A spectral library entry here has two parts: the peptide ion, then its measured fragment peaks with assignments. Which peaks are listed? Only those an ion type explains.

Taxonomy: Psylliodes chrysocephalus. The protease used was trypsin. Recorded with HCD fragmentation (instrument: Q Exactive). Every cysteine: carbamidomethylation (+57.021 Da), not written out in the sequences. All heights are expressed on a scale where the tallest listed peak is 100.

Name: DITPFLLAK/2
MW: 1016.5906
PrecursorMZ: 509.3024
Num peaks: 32
74.061 3 imm(T)
84.081 4 imm(K-NH3)
86.097 42 imm(L/I)
88.040 1 a1
120.081 13 imm(F)
129.102 6 y1-H2O
130.086 3 y1-NH3
147.112 7 y1
199.180 7 LL-CO internal
200.139 1 y2-H2O
201.123 100 a2
215.139 1 IT internal
217.135 3 PF-CO internal
218.150 5 y2
227.175 4 LL internal
229.118 31 b2
245.129 6 PF internal
261.160 1 FL internal
330.166 6 b3
331.233 6 y3
344.723 13 y6(2+)
346.176 1 TPF internal
358.211 9 PFL internal
386.243 1 y7-H2O(2+)
395.245 5 y7(2+)
444.314 3 y4
459.258 3 ITPF internal
471.293 3 PFLL internal
542.329 2 PFLLA internal
591.385 4 y5
688.439 20 y6
789.489 15 y7
Conf.: confident

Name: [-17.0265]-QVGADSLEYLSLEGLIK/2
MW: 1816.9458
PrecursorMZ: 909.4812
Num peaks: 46
129.066 13 GA internal
129.102 10 y1-H2O
130.086 15 y1-NH3
136.076 7 imm(Y)
147.113 32 y1
173.128 7 SL-CO internal
183.112 7 a2
201.123 12 SL internal
203.066 20 DS internal
211.107 12 b2
240.134 8 a3
243.134 10 LE internal
244.093 76 GAD internal
256.091 7 ADS-H2O internal
260.197 29 y2
268.129 31 b3
274.102 6 ADS internal
300.156 8 LEG internal
311.171 48 a4
330.167 15 SLE internal
331.125 15 GADS internal
339.166 81 b4
373.281 10 y3
387.186 6 ADSL internal
406.195 7 LEY internal
426.198 7 a5
430.302 64 y4
445.194 10 DSLE internal
454.193 81 b5
523.214 90 b6-H2O
541.225 96 b6
559.345 36 y5
636.298 71 b7-H2O
654.310 9 b7
672.429 27 y6
759.461 100 y7
765.340 14 b8-H2O
783.352 46 b8
872.545 64 y8
946.419 12 b9
1035.607 89 y9
1146.640 12 y10-H2O
1164.650 85 y10
1277.735 29 y11
1364.760 23 y12
1479.799 12 y13
Conf.: confident